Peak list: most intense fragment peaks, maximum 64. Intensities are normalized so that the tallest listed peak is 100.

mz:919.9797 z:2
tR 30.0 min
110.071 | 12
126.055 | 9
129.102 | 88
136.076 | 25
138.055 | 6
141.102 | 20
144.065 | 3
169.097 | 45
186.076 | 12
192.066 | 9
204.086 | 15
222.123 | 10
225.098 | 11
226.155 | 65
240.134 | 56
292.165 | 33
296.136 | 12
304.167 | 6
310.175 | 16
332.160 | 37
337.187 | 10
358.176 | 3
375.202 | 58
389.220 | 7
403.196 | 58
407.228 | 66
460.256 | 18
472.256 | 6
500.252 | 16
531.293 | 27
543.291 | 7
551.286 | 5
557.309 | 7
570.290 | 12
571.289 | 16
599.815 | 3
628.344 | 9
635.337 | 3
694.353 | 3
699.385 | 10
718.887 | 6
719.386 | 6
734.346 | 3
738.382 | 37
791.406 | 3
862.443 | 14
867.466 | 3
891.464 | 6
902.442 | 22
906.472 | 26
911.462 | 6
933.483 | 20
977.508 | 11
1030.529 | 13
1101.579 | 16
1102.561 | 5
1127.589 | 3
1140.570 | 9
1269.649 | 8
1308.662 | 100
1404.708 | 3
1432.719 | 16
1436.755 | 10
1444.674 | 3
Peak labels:
136.08: immonium Y
141.10: a2
169.10: b2
222.12: b3-H2O
226.16: int(KP)
240.13: b3
292.17: y2-H2O
310.18: y2
332.16: int(PAY)
337.19: int(APAP)
375.20: a4
389.22: y3-H2O
403.20: b4
407.23: y3
460.26: int(PAYK)
500.25: int(PAYAP)
531.29: b5
551.29: b11(2+)
557.31: int(PAYKP)
570.29: y4
571.29: int(PAYAPA)
599.82: b12(2+)
628.34: b6
635.34: b13(2+)
699.39: b7
718.89: y13(2+)
719.39: y13(2+) iso1
738.38: y6
862.44: b8
906.47: y8
911.46: parent-NH3(2+)
933.48: b9
977.51: y9
1030.53: b10
1101.58: b11
1140.57: y10
1269.65: b13
1308.66: y12
1432.72: b14
1436.76: y13
Ranking:
* APAYKPAYAPAPAYPKY (99%)
Mods: none
Molecular formula: C91H127N19O22
Calculated monoisotopic mass: 1837.9403 Da
Share of listed intensity explained: 78%
Bonds covered: 14 of 16
Protein match: LOW QUALITY PROTEIN: cuticle protein 19.8-like (LOC103504905, A0A3Q0IIW2)
Protein positions: 300-316
Taxon: Diaphorina citri
Order taken from the database: A1-P2, K16-Y17

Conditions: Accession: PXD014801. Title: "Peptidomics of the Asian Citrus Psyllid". Material from Diaphorina citri was analysed. No protease was used to prepare these peptides. Run on Orbitrap Fusion Lumos.